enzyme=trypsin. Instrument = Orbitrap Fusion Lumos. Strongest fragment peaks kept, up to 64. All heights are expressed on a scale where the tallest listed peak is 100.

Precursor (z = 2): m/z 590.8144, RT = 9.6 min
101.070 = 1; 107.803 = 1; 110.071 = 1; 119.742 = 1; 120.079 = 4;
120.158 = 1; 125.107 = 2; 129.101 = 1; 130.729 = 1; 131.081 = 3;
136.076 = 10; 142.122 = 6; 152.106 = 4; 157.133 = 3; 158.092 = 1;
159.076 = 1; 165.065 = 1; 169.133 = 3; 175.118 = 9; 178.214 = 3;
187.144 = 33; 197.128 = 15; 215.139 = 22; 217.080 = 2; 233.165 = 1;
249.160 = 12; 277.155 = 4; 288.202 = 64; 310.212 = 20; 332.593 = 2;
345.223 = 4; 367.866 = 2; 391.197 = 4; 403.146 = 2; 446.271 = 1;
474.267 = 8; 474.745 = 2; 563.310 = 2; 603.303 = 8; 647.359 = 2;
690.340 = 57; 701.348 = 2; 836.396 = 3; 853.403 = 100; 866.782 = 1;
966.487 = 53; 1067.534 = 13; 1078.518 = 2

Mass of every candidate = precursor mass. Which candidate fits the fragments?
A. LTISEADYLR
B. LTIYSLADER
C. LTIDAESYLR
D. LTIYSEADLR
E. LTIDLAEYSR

Answer: D (LTIYSEADLR). Matches (b and y ions) = 6 for A, 7 for B, 6 for C, 9 for D and 5 for E.

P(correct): 0.99
Peak annotations: y7 853.403; y2 288.202; y6 690.340; y8 966.487; a2 187.144; b2 215.139; b3-H2O 310.212; b2-H2O 197.128; y9 1067.534; IY-CO internal 249.160; imm(Y) 136.076; y1 175.118; y4 474.267; y5 603.303; IY internal 277.155; SEAD internal 403.146; SE internal 217.080; y8-H2O 2+ 474.745; y1-NH3 158.092